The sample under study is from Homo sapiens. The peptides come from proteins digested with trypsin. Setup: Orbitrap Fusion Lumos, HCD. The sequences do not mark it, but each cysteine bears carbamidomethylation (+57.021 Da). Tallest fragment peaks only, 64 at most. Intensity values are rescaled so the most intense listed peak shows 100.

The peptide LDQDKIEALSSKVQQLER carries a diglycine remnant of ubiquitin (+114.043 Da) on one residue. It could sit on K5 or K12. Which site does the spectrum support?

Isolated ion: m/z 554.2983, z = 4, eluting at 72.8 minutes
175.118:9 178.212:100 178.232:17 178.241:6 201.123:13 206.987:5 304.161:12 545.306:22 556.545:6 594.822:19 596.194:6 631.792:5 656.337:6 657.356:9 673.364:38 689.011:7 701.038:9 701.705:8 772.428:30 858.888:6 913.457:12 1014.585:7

Placement on K12 fits y9++ at 594.822, b8+ at 913.457 and y7+ at 1014.585; placement on K5 does not. K12 is the modified position, so the peptide reads LDQDKIEALSSK[GG]VQQLER.

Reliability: confident, 98%
Annotation: y1+ at 175.118, a2+ at 201.123, y2+ at 304.161, y4+ at 545.306, y9++ at 594.822, y5-NH3+ at 656.337, y5+ at 673.364, y17+++ at 701.038, y6+ at 772.428, b8+ at 913.457, y7+ at 1014.585